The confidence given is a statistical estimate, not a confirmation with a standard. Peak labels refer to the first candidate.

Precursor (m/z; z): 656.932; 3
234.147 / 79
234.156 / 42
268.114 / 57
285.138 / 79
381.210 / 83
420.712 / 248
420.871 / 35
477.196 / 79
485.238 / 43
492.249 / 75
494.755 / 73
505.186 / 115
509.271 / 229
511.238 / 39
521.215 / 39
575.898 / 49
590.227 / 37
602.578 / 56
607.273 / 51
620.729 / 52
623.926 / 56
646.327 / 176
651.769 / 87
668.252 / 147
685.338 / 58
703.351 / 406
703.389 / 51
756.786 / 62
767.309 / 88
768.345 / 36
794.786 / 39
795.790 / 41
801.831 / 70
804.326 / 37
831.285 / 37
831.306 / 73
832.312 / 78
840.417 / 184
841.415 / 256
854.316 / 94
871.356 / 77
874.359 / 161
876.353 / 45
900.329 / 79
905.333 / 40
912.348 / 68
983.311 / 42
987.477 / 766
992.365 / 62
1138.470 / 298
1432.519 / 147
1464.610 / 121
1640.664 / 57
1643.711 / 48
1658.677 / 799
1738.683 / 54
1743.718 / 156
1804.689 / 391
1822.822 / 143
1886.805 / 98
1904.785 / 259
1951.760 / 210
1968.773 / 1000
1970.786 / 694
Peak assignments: {"y2": 234.15, "y3": 381.21, "y7^2": 420.71, "y8-H2O^2": 485.24, "y4-NH3": 492.25, "b4": 505.19, "y4": 509.27, "internal GHYY": 521.22, "y14^3": 602.58, "y5": 646.33, "b5": 668.25, "y6-H2O": 685.34, "y6": 703.35, "b6-CH4SO": 767.31, "b12^2": 794.79, "b6": 831.31, "y7": 840.42, "y8": 987.48, "y9": 1138.47, "y11": 1464.61, "y13-H2O": 1640.66, "y13": 1658.68, "b14-H2O": 1804.69, "parent": 1968.77}
Sequences that fit:
* YM[Oxidation]GHYYC[Trioxidation]FHGHQFSK, 80%
* YMGH[Oxidation]YYC[Trioxidation]FHGHQFSK, 10%
The site of the modification is ambiguous.
Observed mass: 1967.774 Da

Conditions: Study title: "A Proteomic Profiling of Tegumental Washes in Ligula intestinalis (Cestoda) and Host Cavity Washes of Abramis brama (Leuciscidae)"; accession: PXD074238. The protease here was trypsin. The instrument in this experiment was timsTOF Pro.